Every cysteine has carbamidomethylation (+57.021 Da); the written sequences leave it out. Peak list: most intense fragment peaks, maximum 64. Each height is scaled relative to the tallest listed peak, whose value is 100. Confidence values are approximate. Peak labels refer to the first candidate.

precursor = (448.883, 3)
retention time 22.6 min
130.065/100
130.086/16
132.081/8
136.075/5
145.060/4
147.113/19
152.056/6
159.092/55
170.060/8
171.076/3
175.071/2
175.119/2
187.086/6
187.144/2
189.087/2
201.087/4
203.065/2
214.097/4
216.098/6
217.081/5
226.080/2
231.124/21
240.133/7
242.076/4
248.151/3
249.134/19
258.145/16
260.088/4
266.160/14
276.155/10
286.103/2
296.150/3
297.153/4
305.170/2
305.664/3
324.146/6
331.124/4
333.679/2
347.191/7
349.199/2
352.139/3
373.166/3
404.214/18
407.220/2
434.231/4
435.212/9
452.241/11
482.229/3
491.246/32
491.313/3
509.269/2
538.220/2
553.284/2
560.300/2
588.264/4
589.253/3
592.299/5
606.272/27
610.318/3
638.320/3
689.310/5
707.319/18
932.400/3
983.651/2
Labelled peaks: Imm-W = 159.092 | y5 = 491.246 | y6 = 606.272 | y1 = 147.113 | b2-NH3 = 249.134 | y7 = 707.319 | y4 = 404.214 | y2-H2O = 258.145 | y1-NH3 = 130.086 | b2 = 266.160 | b3 = 452.241 | y2 = 276.155 | b3-NH3 = 435.212 | y3 = 347.191 | int(HW) = 324.146 | int(SGA) = 216.098 | y7-H2O = 689.310 | int(TD) = 217.081 | y6-H2O = 588.264 | int(DSGA) = 331.124 | b3-H2O = 434.231 | int(AE) = 201.087 | int(DSG) = 260.088 | int(SG) = 145.060 | int(DSG-H2O) = 242.076 | b4 = 638.320 | b2-H2O = 248.151 | int(WW) = 373.166 | int(HW-CO) = 296.150 | int(DS) = 203.065 | int(DS-CO) = 175.071 | int(TD-CO) = 189.087
Call: KHWWTDSGAEK
Probability: 0.99
Formula: C61H85N17O18 | Explained intensity: 60% | Cleavages seen: 9 of 10 | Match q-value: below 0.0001 | Source protein: Collagen alpha-1(III) chain (Col3a1, P08121)

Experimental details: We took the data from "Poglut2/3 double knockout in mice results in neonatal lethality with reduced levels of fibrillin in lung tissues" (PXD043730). Taxonomy: Mus musculus. For digestion, trypsin was used. How were the spectra acquired? On Q Exactive, using HCD.